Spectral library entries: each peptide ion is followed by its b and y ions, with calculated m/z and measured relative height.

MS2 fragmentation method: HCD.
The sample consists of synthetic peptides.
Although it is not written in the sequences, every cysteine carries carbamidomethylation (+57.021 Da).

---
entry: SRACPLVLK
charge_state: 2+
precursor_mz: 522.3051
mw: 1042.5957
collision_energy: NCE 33
mz_values: [147.113,238.108,244.140,260.197,286.634,315.178,343.176,359.265,392.710,449.252,475.208,569.402,572.261,685.345,729.433,784.413,800.470,897.497]
intensity_values: [51,4,2,45,21,1,24,8,13,1,32,2,3,69,1,100,5,31]
annotation: ["y1","b4^2+","b2","y2","b5^2+","b3","b6^2+","y3","b7^2+","b8^2+","b4","y5","b5","b6","y6","b7","y7","b8"]

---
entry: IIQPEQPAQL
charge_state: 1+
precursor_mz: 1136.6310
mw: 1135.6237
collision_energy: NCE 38
mz_values: [132.102,227.175,260.160,331.198,355.234,428.250,452.287,556.309,581.329,709.388,782.404]
intensity_values: [4,48,51,23,48,100,4,7,9,3,6]
annotation: ["y1","b2","y2","y3","b3","y4","b4","y5","b5","b6","y7"]

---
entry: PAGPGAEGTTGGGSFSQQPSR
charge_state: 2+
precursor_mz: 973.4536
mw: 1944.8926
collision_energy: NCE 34
mz_values: [169.097,175.119,226.119,359.204,380.193,451.230,487.262,580.273,615.321,702.353,849.421,860.898,889.409,936.453,993.475,1050.496,1107.518,1208.565,1309.613,1366.635,1495.677,1566.714,1720.789]
intensity_values: [19,20,49,92,16,24,22,25,11,24,12,60,23,14,18,31,76,68,36,100,55,11,10]
annotation: ["b2","y1","b3","y3","b5","b6","y4","b7","y5","y6","y7","y18^2+","y19^2+","y8","y9","y10","y11","y12","y13","y14","y15","y16","y18"]

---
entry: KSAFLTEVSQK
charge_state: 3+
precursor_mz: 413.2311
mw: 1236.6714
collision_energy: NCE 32
mz_values: [147.113,216.134,275.171,287.171,346.185,362.203,389.211,434.240,461.272,546.290,547.324,590.314,648.372,691.362,777.414]
intensity_values: [44,9,16,12,3,100,7,75,80,2,41,51,5,35,8]
annotation: ["y1","b2","y2","b3","y6^2+","y3","b7^2+","b4","y4","b10^2+","b5","y5","b6","y6","b7"]

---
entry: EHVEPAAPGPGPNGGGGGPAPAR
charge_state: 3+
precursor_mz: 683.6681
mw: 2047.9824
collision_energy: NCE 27
mz_values: [175.119,246.156,256.153,267.109,284.664,341.685,343.209,366.177,367.677,370.196,398.707,414.246,416.203,444.714,493.241,495.220,504.254,511.299,521.751,532.765,568.320,570.278,581.292,592.273,609.802,625.342,627.299,655.810,658.329,663.310,682.363,693.847,712.831,734.347,739.385,769.853,777.892,796.406,831.400,888.421,910.449,1007.502,1042.495,1064.523,1161.576,1218.597,1315.650]
intensity_values: [2,1,2,9,1,1,8,12,1,1,1,1,1,2,1,21,26,5,1,1,3,1,51,2,7,4,1,2,100,9,7,7,4,51,8,11,4,12,1,15,3,8,7,5,2,2,1]
annotation: ["y1","y2","y5^2+","b2","y6^2+","y8^2+","y3","b3","b7^2+","y9^2+","y10^2+","y4","b8^2+","b9^2+","b10^2+","b4","y12^2+","y5","b11^2+","y13^2+","y6","b12^2+","y14^2+","b5","y15^2+","y7","b13^2+","b14^2+","y16^2+","b6","y8","y17^2+","b16^2+","b7","y9","b18^2+","y19^2+","y10","b8","b9","y11","y12","b11","y13","y14","y15","y16"]

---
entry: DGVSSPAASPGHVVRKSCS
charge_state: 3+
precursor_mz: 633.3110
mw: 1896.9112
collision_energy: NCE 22
mz_values: [106.050,173.056,266.081,272.124,359.156,446.188,563.793,607.309,637.309,642.828,678.346,685.315,726.872,736.377,770.388,772.347,813.904,863.439,896.942,1126.579]
intensity_values: [1,4,1,26,8,8,2,4,1,4,4,1,100,1,28,1,85,1,1,1]
annotation: ["y1","b2","y2","b3","b4","b5","y10^2+","y11^2+","y5","y12^2+","y13^2+","b8","y14^2+","y6","y15^2+","b9","y16^2+","y17^2+","b18^2+","y10"]

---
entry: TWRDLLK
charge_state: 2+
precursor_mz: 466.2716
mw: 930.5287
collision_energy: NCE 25
mz_values: [147.113,260.197,280.135,288.134,322.708,336.677,373.281,393.219,415.748,488.308,559.262,644.409,672.346,785.430,830.488]
intensity_values: [86,17,1,5,1,8,34,3,7,3,48,9,37,100,3]
annotation: ["y1","y2","b4^2+","b2","y5^2+","b5^2+","y3","b6^2+","y6^2+","y4","b4","y5","b5","b6","y6"]

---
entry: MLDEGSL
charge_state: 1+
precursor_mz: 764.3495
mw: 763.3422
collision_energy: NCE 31
mz_values: [132.102,219.134,245.132,276.155,360.159,405.198,489.201,520.225,546.223,633.255]
intensity_values: [8,23,35,20,56,62,24,100,43,51]
annotation: ["y1","y2","b2","y3","b3","y4","b4","y5","b5","b6"]

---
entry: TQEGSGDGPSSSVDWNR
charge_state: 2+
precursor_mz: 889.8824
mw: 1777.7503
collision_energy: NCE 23
mz_values: [175.119,230.114,289.162,359.156,416.178,475.241,503.210,560.231,590.268,638.781,675.258,682.297,689.337,710.808,732.279,775.329,776.369,829.332,839.359,863.401,916.364,950.433,1003.396,1047.485,1090.428,1104.507,1189.497,1219.534,1276.555,1304.524,1363.587,1420.609,1490.603,1549.651,1604.646]
intensity_values: [14,63,29,38,10,37,13,5,56,1,45,3,16,11,12,100,33,1,12,36,9,5,11,47,5,85,16,25,47,19,21,54,9,49,6]
annotation: ["y1","b2","y2","b3","b4","y3","b5","b6","y4","y12^2+","b7","y13^2+","y5","y14^2+","b8","y15^2+","y6","b9","y16^2+","y7","b10","y8","b11","y9","b12","y10","b13","y11","y12","b14","y13","y14","b15","y15","b16"]

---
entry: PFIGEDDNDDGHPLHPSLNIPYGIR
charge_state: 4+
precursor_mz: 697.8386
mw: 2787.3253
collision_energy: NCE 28
mz_values: [175.119,245.128,303.174,345.224,358.213,359.716,415.234,508.288,544.277,557.642,565.322,595.985,605.341,615.268,652.962,656.757,659.304,672.341,690.977,710.684,718.425,728.671,738.920,749.026,761.826,792.040,807.449,811.047,830.355,832.468,835.960,848.742,893.473,897.765,945.552,950.987,1035.961,1092.503,1129.636,1216.067]
intensity_values: [4,64,21,3,15,2,3,6,5,2,35,5,100,8,4,8,3,5,42,3,5,18,30,5,3,6,4,44,20,15,5,55,8,9,9,4,14,6,7,6]
annotation: ["y1","b2","y5^2+","y3","b3","y6^2+","b4","y4","b5","y15^3+","y10^2+","y16^3+","y5","b17^3+","b18^3+","b12^2+","b6","y18^3+","b19^3+","y19^3+","y6","b20^3+","y13^2+","y20^3+","b14^2+","y21^3+","y14^2+","y22^3+","b15^2+","y7","y15^2+","y23^3+","y16^2+","y24^3+","y8","y17^2+","b19^2+","b20^2+","y10","y22^2+"]

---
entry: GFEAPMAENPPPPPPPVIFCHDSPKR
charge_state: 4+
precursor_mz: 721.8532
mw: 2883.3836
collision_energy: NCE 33
mz_values: [175.119,205.097,334.140,370.196,400.267,405.177,450.211,452.568,484.919,487.299,502.230,517.270,523.745,549.621,580.287,581.971,602.326,629.822,633.270,646.673,678.348,704.307,726.874,739.385,775.401,823.927,827.412,833.350,872.454,899.415,920.980,947.393,969.506,1046.484,1159.568,1258.636,1355.689,1452.742,1549.794,1646.847,1743.900]
intensity_values: [17,81,58,3,4,18,3,1,5,28,3,7,4,15,5,31,6,1,3,28,15,5,62,8,85,100,3,5,72,8,28,13,19,9,4,2,12,14,11,5,2]
annotation: ["y1","b2","b3","y6^2+","y3","b4","y7^2+","y11^3+","y12^3+","y4","b5","y13^3+","y8^2+","y14^3+","y9^2+","y15^3+","y5","y10^2+","b6","y17^3+","y11^2+","b7","y12^2+","y6","y13^2+","y14^2+","y22^3+","b8","y15^2+","y7","y16^2+","b9","y17^2+","y8","y9","y10","y11","y12","y13","y14","y15"]

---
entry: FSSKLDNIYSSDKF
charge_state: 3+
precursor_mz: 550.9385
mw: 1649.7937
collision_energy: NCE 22
mz_values: [166.086,235.108,292.140,294.181,322.140,339.676,373.671,396.698,409.208,430.213,450.235,453.240,487.235,496.240,534.772,563.319,578.288,583.272,621.804,665.338,678.346,708.854,743.365,746.336,752.370,792.389,859.420,905.473,973.463,1068.536,1088.490,1201.573,1357.627]
intensity_values: [12,15,7,7,1,2,56,20,6,5,1,29,1,22,11,1,4,100,1,1,3,21,4,77,19,52,2,38,1,2,1,1,1]
annotation: ["y1","b2","y5^2+","y2","b3","b6^2+","y6^2+","b7^2+","y3","y7^2+","b4","b8^2+","y8^2+","y4","b9^2+","b5","b10^2+","y5","b11^2+","y11^2+","b6","y12^2+","b13^2+","y6","y13^2+","b7","y7","b8","y8","b9","y9","y10","b12"]

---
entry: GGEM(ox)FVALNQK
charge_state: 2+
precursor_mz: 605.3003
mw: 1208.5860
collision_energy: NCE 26
mz_values: [115.050,147.113,244.093,275.171,389.214,391.128,483.758,502.298,538.197,548.279,573.336,576.790,637.265,672.404,708.302,819.472,966.508]
intensity_values: [8,22,30,13,50,28,16,30,18,5,100,10,10,47,7,40,10]
annotation: ["b2","y1","b3","y2","y3","b4","y8^2+","y4","b5","y9^2+","y5","y10^2+","b6","y6","b7","y7","y8"]

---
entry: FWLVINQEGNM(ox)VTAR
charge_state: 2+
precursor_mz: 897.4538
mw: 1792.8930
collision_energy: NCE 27
mz_values: [175.119,246.156,334.155,347.204,446.272,447.239,546.307,568.262,593.308,624.804,659.392,674.338,707.350,730.880,764.372,773.434,893.415,901.493,1021.473,1030.536,1135.516,1248.600,1347.669,1348.635,1447.704,1460.753,1548.752]
intensity_values: [6,11,100,21,9,99,38,5,6,6,11,4,5,8,36,4,37,4,28,4,94,87,43,12,1,20,1]
annotation: ["y1","y2","b2","y3","y4","b3","b4","y10^2+","y5","y11^2+","b5","y12^2+","y6","y13^2+","y7","b6","y8","b7","y9","b8","y10","y11","y12","b11","b12","y13","b13"]